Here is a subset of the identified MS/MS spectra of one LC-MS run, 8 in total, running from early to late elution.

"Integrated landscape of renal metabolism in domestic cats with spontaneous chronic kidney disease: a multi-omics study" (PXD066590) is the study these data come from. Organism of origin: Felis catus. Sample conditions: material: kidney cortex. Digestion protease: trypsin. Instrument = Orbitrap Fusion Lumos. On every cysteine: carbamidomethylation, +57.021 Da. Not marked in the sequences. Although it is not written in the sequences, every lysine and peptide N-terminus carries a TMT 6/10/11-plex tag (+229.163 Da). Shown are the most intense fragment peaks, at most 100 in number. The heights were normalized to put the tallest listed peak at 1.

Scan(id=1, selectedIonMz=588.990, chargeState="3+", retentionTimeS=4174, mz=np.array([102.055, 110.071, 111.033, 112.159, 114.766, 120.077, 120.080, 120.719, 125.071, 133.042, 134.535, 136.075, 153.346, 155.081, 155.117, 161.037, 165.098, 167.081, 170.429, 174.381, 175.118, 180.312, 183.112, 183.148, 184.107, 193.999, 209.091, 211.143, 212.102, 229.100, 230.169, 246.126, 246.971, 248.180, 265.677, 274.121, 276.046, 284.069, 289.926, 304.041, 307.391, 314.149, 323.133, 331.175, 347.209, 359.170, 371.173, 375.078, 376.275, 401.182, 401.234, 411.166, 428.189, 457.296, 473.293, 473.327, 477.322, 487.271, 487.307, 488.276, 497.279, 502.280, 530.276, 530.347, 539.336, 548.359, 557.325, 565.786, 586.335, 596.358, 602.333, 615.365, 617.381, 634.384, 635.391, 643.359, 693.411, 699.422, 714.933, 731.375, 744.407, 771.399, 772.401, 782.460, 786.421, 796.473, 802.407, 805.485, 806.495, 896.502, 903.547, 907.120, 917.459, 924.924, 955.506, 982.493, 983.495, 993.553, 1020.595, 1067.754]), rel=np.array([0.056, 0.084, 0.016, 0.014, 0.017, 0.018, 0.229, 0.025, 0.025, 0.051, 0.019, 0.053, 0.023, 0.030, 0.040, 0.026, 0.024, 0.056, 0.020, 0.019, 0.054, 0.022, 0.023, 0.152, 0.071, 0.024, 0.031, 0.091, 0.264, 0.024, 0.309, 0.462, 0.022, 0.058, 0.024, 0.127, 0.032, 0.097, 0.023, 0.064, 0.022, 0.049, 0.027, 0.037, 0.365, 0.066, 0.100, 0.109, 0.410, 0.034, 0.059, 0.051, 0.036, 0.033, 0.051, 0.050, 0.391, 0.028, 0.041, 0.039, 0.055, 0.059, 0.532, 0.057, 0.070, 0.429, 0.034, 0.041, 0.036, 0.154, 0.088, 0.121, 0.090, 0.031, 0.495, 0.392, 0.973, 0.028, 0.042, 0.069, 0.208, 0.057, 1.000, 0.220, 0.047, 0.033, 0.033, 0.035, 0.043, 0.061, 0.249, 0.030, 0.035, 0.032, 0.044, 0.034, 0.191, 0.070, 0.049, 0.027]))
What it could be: {"GNEIEPNFSATK": 0.99}
Modifications: only the fixed ones
Elemental formula: C72[13C]8H127N17[15N]2O25
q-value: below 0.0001
Protein match: Arpin (LOC102901344, A0ABI7YP83)
Labelled peaks:
376.28,y1
477.32,y2
548.36,y3
635.39,y4
782.46,y5
896.50,y6
993.55,y7
497.28,y7^2
401.23,b2
530.28,b3
643.36,b4
772.40,b5
983.50,b7
530.35,y3-H2O
265.68,y3-H2O^2
617.38,y4-H2O
488.28,y7-H2O^2
731.38,y11-NH3^2
502.28,a3
615.37,a4
744.41,a5
955.51,a7
184.11,internal PN-CO
212.10,internal PN
359.17,internal PNF
102.06,imm(E)
120.08,imm(F)
230.17,intact tag

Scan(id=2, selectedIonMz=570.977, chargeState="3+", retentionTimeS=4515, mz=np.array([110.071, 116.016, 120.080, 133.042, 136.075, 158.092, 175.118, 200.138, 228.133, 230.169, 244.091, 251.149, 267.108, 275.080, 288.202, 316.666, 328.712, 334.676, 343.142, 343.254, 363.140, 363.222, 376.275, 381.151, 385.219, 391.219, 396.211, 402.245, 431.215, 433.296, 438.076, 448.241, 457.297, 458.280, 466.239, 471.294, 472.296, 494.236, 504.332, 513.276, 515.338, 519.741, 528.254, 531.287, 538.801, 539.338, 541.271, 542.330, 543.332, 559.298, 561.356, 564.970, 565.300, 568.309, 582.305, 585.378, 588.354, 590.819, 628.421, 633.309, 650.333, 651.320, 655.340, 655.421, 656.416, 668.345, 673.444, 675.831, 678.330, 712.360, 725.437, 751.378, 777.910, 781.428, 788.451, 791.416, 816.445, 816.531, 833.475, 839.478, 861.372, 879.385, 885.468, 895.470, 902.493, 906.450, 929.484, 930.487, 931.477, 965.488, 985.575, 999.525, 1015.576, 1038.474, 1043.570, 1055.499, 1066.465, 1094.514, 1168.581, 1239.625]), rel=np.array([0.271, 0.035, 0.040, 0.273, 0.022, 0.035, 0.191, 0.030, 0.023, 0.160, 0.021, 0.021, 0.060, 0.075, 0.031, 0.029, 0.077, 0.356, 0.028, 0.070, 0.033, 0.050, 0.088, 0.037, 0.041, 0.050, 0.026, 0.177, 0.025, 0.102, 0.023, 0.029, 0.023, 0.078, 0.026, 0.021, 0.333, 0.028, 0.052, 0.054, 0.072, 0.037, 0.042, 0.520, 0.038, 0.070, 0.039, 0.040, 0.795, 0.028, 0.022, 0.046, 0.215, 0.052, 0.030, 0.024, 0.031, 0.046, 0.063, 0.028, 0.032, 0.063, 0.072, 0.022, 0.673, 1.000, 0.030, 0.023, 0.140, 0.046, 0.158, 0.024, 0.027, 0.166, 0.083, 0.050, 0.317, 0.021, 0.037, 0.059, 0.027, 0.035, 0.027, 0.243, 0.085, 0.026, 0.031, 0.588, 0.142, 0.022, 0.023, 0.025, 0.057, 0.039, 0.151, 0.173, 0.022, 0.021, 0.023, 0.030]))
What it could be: {"LEALCNIHENIR": 0.99}
Modifications: only the fixed ones
Elemental formula: C70[13C]4H124N21[15N]O22S
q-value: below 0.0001
Protein match: Coatomer subunit alpha (COPA, A0ABI7WVH3)
Labelled peaks:
175.12,y1
288.20,y2
402.25,y3
531.29,y4
668.35,y5
334.68,y5^2
781.43,y6
391.22,y6^2
895.47,y7
448.24,y7^2
1055.50,y8
528.25,y8^2
1168.58,y9
1239.63,y10
343.25,b1
472.30,b2
543.33,b3
656.42,b4
816.45,b5
930.49,b6
1043.57,b7
590.82,b8^2
655.34,b9^2
712.36,b10^2
158.09,y1-NH3
385.22,y3-NH3
513.28,y4-H2O
650.33,y5-H2O
651.32,y5-NH3
1038.47,y8-NH3
519.74,y8-NH3^2
675.83,y11-H2O^2
582.31,b8-NH3^2
515.34,a3
628.42,a4
788.45,a5
902.49,a6
1015.58,a7
564.97,prec-H2O^3
565.30,prec-NH3^3
200.14,internal NI-CO
228.13,internal NI
244.09,internal EN
251.15,internal IH
267.11,internal HE
275.08,internal CN
363.14,internal HEN-H2O
381.15,internal HEN
494.24,internal NIHE
110.07,imm(H)
133.04,imm(C(cam))
230.17,intact tag

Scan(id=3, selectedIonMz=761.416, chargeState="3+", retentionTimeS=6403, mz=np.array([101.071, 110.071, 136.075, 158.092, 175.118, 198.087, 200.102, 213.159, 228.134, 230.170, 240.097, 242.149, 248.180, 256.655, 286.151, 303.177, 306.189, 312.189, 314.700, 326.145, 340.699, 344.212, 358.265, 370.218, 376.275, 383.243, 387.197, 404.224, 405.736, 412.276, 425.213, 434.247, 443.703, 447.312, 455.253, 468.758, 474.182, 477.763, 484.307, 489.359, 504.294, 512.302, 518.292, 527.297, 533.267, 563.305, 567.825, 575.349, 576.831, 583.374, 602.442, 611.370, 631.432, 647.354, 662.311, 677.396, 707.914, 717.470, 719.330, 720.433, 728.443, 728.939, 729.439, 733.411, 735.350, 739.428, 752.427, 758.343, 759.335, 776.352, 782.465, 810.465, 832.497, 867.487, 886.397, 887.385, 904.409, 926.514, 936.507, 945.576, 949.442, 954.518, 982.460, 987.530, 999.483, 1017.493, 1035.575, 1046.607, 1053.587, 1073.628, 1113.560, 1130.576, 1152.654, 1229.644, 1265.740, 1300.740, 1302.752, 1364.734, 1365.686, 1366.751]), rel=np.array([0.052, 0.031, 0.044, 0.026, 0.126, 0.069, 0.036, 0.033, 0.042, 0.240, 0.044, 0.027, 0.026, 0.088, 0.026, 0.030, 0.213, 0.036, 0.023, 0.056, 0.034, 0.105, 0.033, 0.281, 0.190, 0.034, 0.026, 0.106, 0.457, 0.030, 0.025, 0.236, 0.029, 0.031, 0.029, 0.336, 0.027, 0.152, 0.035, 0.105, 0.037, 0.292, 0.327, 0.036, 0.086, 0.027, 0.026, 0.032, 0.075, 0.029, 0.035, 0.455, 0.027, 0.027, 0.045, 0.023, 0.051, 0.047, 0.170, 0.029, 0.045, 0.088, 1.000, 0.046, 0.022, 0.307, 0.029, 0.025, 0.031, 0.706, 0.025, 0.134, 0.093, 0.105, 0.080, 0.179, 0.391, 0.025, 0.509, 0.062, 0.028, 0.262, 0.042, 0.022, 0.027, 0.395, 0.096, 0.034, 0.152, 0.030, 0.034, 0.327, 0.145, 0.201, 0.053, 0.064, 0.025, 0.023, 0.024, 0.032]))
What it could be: {"NPAVQAGSVVLLQGGEETQR": 0.99}
Modifications: only the fixed ones
Elemental formula: C94[13C]4H165N28[15N]O33
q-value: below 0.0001
Protein match: Xaa-Pro dipeptidase (PEPD, A0ABI7X4S9)
Labelled peaks:
175.12,y1
303.18,y2
404.22,y3
533.27,y4
662.31,y5
719.33,y6
776.35,y7
904.41,y8
1017.49,y9
1130.58,y10
1229.64,y11
344.21,b1
512.30,b3
611.37,b4
739.43,b5
810.47,b6
867.49,b7
954.52,b8
1053.59,b9
1152.65,b10
1265.74,b11
158.09,y1-NH3
286.15,y2-NH3
387.20,y3-NH3
758.34,y7-H2O
886.40,y8-H2O
887.39,y8-NH3
443.70,y8-H2O^2
999.48,y9-H2O
1113.56,y10-NH3
936.51,b8-H2O
1035.58,b9-H2O
484.31,a3
583.37,a4
782.47,a6
200.10,internal QA
213.16,internal VL
228.13,internal VQ
242.15,internal LQ
101.07,imm(Q)
230.17,intact tag
Apparently also in the isolation window: FADGDVDTVLSR, 2+, precursor 762.40. Ions: b3 563.31, y5 575.35, b5 735.35, b7 949.44

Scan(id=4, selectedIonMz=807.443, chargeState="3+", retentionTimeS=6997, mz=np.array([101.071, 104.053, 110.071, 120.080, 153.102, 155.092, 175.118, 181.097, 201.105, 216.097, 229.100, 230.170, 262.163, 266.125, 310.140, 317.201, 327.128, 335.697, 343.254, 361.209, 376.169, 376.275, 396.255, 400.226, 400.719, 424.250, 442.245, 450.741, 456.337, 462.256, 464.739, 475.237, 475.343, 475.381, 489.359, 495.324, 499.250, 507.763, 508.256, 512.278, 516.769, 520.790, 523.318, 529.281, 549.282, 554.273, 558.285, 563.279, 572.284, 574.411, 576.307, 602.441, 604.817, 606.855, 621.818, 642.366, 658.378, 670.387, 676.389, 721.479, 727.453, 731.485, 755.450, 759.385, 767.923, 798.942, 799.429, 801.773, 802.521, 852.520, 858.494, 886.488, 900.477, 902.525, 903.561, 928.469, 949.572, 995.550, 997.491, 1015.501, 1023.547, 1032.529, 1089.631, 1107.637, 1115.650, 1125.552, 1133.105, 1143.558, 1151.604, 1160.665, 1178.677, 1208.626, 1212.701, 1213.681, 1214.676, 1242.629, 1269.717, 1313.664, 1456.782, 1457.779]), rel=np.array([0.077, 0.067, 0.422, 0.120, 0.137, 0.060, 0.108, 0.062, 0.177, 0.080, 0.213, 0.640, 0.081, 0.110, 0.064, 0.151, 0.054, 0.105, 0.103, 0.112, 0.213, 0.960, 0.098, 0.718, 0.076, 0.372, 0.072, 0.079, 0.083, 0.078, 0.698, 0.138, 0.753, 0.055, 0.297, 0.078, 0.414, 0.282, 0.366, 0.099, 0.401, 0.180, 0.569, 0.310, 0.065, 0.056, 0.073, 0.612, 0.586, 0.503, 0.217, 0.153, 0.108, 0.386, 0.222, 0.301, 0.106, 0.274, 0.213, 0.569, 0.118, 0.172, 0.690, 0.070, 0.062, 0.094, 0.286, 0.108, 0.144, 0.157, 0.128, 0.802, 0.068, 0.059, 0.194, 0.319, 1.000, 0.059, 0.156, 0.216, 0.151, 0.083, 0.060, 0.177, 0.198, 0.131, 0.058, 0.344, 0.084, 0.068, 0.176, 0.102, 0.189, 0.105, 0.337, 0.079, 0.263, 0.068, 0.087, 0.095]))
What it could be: {"SPDLLMHQGPPDTAEIIK": 0.99}
Modifications: only the fixed ones
Elemental formula: C102[13C]8H180N24[15N]2O32S
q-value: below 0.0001
Protein match: Alpha-ketoglutarate dehydrogenase subunit 4 (KGD4, A0ABI7XYJ1)
Labelled peaks:
376.28,y1
489.36,y2
602.44,y3
731.49,y4
802.52,y5
903.56,y6
1115.65,y8
1212.70,y9
606.86,y9^2
1269.72,y10
767.92,y12^2
317.20,b1
529.28,b3
642.37,b4
755.45,b5
886.49,b6
1023.55,b7
512.28,b7^2
1151.60,b8
576.31,b8^2
1208.63,b9
604.82,b9^2
759.39,b12^2
727.45,a5
858.49,a6
995.55,a7
801.77,prec-NH3^3
310.14,internal PPD
101.07,imm(Q)
104.05,imm(M)
110.07,imm(H)
230.17,intact tag

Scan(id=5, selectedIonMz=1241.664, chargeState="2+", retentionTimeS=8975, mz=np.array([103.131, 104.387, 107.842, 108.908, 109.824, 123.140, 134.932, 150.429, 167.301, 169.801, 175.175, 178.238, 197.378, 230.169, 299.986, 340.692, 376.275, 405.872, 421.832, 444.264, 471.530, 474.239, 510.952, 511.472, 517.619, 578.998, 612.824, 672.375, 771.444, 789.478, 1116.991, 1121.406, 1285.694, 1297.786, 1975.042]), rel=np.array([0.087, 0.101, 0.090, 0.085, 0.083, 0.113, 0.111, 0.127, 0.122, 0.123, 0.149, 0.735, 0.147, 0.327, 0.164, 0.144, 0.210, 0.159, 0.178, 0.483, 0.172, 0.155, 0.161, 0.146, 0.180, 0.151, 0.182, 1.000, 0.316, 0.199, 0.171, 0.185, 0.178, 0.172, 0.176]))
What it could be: {"VDIDVPDVDVQGPDWNLK": 0.90}
Modifications: only the fixed ones
Elemental formula: C106[13C]8H178N24[15N]2O35
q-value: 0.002
Protein match: AHNAK nucleoprotein (AHNAK, A0ABI8ARF9)
Labelled peaks:
376.28,y1
789.48,y4
444.26,b2
672.38,b4
771.44,b5
230.17,intact tag

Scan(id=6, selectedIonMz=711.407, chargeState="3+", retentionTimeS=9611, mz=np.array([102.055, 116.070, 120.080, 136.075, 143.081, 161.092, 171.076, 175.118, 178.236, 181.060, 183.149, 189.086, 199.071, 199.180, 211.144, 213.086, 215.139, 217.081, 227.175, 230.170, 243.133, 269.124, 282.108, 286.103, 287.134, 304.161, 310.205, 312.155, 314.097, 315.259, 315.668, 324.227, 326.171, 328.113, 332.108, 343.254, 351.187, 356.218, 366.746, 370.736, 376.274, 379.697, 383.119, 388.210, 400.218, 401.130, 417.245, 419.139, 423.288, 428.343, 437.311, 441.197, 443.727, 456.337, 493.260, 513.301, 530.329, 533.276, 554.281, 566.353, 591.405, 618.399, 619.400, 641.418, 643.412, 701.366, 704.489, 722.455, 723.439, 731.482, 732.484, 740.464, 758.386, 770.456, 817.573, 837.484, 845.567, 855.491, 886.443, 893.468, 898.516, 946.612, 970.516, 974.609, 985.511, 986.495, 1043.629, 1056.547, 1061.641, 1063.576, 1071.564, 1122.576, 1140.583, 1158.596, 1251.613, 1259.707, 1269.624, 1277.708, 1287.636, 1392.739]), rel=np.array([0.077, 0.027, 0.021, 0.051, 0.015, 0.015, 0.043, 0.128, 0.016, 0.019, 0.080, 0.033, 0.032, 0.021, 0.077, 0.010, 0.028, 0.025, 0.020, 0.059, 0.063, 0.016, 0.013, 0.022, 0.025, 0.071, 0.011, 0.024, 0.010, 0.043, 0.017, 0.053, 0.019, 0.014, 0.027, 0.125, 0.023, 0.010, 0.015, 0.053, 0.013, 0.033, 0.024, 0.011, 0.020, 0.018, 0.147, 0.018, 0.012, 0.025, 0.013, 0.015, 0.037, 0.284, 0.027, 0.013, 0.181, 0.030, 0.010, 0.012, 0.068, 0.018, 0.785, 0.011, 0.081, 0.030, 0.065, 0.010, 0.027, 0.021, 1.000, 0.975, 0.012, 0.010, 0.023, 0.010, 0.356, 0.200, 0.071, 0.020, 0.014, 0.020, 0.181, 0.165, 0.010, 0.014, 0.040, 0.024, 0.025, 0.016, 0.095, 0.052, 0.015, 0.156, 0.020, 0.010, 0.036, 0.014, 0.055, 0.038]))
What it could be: {"LLYLLESTDDPIIIER": 0.99}
Modifications: only the fixed ones
Elemental formula: C95[13C]4H163N20[15N]O30
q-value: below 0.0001
Protein match: Armadillo repeat-containing domain-containing protein (LYPLA2, A0ABI7XXY3)
Labelled peaks:
175.12,y1
304.16,y2
417.25,y3
530.33,y4
643.41,y5
740.46,y6
370.74,y6^2
855.49,y7
970.52,y8
1071.56,y9
1158.60,y10
1287.64,y11
343.25,b1
456.34,b2
619.40,b3
732.48,b4
845.57,b5
974.61,b6
1061.64,b7
1277.71,b9
1392.74,b10
287.13,y2-NH3
400.22,y3-NH3
513.30,y4-NH3
722.46,y6-H2O
723.44,y6-NH3
837.48,y7-H2O
1140.58,y10-H2O
1269.62,y11-H2O
1043.63,b7-H2O
1259.71,b9-H2O
315.26,a1
428.34,a2
591.41,a3
704.49,a4
817.57,a5
946.61,a6
161.09,internal ST-CO
171.08,internal ST-H2O
183.15,internal PI-CO
189.09,internal ST
199.07,internal ES-H2O
199.18,internal LL-CO
211.14,internal PI
213.09,internal DP
215.14,internal LE-CO
217.08,internal ES
227.18,internal LL
243.13,internal LE
314.10,internal TDD-H2O
324.23,internal PII
326.17,internal DPI
328.11,internal DDP
332.11,internal TDD
356.22,internal LLE
419.14,internal STDD
437.31,internal PIII
441.20,internal DDPI
566.35,internal PIIIE
102.06,imm(E)
136.08,imm(Y)
230.17,intact tag

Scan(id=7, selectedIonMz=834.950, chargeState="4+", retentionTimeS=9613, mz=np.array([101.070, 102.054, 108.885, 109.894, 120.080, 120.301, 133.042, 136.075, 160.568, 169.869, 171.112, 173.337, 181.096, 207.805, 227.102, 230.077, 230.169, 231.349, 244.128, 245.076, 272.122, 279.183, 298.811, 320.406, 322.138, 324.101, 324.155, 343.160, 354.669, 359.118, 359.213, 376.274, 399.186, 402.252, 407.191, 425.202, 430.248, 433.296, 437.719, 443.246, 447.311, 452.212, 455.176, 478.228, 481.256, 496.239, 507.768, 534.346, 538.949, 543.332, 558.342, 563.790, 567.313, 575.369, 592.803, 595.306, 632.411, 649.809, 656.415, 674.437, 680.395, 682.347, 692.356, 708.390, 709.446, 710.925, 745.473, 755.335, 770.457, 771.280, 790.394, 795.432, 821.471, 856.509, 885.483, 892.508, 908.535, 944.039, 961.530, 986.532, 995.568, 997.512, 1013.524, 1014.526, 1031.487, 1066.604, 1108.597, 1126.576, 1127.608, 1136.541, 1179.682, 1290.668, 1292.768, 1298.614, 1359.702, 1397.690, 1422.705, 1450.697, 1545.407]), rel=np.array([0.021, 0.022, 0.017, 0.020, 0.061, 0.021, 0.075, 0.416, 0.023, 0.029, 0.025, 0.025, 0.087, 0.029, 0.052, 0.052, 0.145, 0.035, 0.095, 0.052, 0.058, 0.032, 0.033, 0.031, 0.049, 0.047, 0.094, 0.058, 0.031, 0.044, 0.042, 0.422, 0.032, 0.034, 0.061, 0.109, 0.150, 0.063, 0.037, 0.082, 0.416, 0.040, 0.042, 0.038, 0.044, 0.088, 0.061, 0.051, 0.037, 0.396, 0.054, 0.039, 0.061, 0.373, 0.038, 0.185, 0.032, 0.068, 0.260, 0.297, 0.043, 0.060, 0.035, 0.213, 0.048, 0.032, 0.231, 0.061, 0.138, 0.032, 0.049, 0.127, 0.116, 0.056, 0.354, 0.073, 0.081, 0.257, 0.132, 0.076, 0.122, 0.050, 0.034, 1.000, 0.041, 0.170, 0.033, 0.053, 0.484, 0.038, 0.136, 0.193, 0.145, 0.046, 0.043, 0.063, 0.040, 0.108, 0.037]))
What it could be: {"EAILNDEIYCPPETAVLLASYAVQAK": 0.99}
Modifications: only the fixed ones
Elemental formula: C145[13C]8H244N32[15N]2O46S
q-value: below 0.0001
Protein match: FERM domain-containing protein (RDX, A0ABI7XKC6)
Labelled peaks:
376.27,y1
447.31,y2
575.37,y3
674.44,y4
745.47,y5
908.54,y6
995.57,y7
1066.60,y8
1179.68,y9
1292.77,y10
944.04,y16^2
359.21,b1
430.25,b2
543.33,b3
656.42,b4
770.46,b5
885.48,b6
1014.53,b7
1127.61,b8
1290.67,b9
1450.70,b10
558.34,y3-NH3
402.25,a2
986.53,a7
1422.71,a10
171.11,internal AV
227.10,internal PE
230.08,internal ND
245.08,internal DE
322.14,internal ASY
324.10,internal YC
324.16,internal PPE
343.16,internal LND
359.12,internal NDE
399.19,internal PETA
425.20,internal PPET
496.24,internal PPETA
595.31,internal PPETAV
101.07,imm(Q)
102.05,imm(E)
133.04,imm(C(cam))
136.08,imm(Y)
230.17,intact tag

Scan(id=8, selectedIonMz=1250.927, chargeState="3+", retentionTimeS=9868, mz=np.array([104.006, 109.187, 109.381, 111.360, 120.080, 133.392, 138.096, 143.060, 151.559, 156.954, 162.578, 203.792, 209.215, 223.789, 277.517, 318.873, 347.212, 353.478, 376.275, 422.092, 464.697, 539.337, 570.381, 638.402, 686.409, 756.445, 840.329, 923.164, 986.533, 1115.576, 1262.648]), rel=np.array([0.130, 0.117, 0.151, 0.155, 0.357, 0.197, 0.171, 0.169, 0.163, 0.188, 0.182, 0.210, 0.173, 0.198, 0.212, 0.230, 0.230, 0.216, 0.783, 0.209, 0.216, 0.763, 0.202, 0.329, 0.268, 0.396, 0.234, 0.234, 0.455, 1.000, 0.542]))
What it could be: {"GLLGDATEEFIESLDSTTDEEEDEEEVYK": 0.90}
Modifications: only the fixed ones
Elemental formula: C155[13C]8H250N32[15N]2O66
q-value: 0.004
Protein match: UBR-type domain-containing protein (UBR4, A0ABI7ZK53)
Labelled peaks:
376.28,y1
539.34,y2
638.40,y3
570.38,b4
756.45,b6
986.53,b8
1115.58,b9
1262.65,b10
120.08,imm(F)